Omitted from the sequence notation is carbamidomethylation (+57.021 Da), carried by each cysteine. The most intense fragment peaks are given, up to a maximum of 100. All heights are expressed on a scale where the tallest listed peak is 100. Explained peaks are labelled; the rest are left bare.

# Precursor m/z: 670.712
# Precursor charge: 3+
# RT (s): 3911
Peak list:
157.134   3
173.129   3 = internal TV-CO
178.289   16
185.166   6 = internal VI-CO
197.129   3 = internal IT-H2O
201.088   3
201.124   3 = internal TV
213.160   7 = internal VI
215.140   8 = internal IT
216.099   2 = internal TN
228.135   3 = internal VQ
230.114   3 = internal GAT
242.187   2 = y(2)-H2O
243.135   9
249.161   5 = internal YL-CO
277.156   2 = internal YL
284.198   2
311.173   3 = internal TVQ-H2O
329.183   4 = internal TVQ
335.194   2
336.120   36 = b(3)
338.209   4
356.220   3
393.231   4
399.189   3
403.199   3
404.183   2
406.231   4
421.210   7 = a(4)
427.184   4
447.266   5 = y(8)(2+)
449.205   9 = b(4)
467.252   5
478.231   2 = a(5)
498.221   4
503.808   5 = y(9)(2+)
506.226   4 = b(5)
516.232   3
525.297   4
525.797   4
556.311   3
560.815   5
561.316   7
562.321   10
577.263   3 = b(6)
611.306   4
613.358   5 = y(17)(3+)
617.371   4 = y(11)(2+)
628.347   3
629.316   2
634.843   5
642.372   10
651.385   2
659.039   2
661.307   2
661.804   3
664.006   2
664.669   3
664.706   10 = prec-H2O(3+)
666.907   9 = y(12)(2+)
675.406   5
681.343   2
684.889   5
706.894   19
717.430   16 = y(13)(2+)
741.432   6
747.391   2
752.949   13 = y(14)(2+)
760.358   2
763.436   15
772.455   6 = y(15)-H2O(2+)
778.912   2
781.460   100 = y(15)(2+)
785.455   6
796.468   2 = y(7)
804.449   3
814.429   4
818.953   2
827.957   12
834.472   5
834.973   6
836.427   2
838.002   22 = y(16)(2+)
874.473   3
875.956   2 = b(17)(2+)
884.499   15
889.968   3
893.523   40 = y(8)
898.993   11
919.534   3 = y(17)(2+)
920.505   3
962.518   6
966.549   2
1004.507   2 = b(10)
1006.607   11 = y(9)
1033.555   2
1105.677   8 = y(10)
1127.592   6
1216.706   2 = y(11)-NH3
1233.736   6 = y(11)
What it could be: {"GDYLGATVQVIPHITNAIK": "99%"}
Monoisotopic mass: 2009.0946 Da
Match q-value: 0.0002
Protein match: CTP synthase (pyrG, P0A7E7)
Taxon: Escherichia coli
Measured neutral mass: 2009.114 Da
Order not shown by the fragments: G1-D2, H13-A17, I18-K19
Probable second peptide in the scan: ESDLALMTNAGTEIGVASTK (3+), giving y(3) 335.194, y(4) 406.231, b(5) 516.232, y(6) 562.321, b(6) 629.316, y(7) 675.406, b(7) 760.358, y(8) 804.449, y(10) 962.518, y(11) 1033.555

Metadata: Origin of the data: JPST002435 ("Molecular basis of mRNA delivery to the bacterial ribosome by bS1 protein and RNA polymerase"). Sampled organism(s): Escherichia coli. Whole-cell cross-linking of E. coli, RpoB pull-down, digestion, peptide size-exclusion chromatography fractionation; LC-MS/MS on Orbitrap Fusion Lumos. Recorded for this sample: fraction: peptide SEC fraction 8. The digest was prepared with trypsin. Which instrument and fragmentation? Orbitrap Fusion Lumos and HCD.